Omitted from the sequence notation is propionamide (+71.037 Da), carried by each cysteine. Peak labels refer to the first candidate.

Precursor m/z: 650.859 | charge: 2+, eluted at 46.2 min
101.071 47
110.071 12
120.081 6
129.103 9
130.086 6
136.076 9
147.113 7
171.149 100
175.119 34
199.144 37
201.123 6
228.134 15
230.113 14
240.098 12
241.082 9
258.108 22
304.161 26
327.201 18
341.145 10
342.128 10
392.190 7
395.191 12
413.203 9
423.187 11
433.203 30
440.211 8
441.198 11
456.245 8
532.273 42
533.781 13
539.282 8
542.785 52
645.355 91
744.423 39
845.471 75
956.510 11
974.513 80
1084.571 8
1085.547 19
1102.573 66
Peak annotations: 171.149 a2 | 645.355 y5 | 974.513 y8 | 845.471 y7 | 1102.573 y9 | 542.785 y9-H2O^2 | 101.071 imm Q | 532.273 y4 | 744.423 y6 | 199.144 b2 | 175.119 y1 | 433.203 y3 | 304.161 y2 | 258.108 internal QE | 1085.547 y9-NH3 | 327.201 b3 | 228.134 internal VQ | 230.113 internal QE-CO | 240.098 internal QE-H2O | 956.510 y8-H2O | 539.282 b5-H2O | 456.245 b4 | 1084.571 y9-H2O | 201.123 internal TV
Proposed peptide: VVQETVLVEER (very high)
Modified residues: none; Molecular formula: C56H97N15O20; Intensity explained: 85%; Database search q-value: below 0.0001; Precursor neutral mass: 1299.703 Da; Order not fixed by the main ion series: none

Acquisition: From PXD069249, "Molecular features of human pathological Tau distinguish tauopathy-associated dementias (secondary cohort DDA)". Sample organism: Homo sapiens. Pathological Tau was isolated from post-mortem brain tissue of people with different tauopathies to find disease-specific molecular features. This subset compares progressive supranuclear palsy, corticobasal degeneration and Pick's disease in one brain region (Brodmann area 39). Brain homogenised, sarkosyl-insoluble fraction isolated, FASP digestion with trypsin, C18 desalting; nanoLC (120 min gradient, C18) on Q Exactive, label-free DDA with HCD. Conditions of this sample: material: brain tissue, Brodmann area 39; extract: sarkosyl-insoluble fraction; clinical group: progressive supranuclear palsy. Protease used: trypsin. Peptides were fragmented with HCD and the spectra were recorded on Q Exactive HF.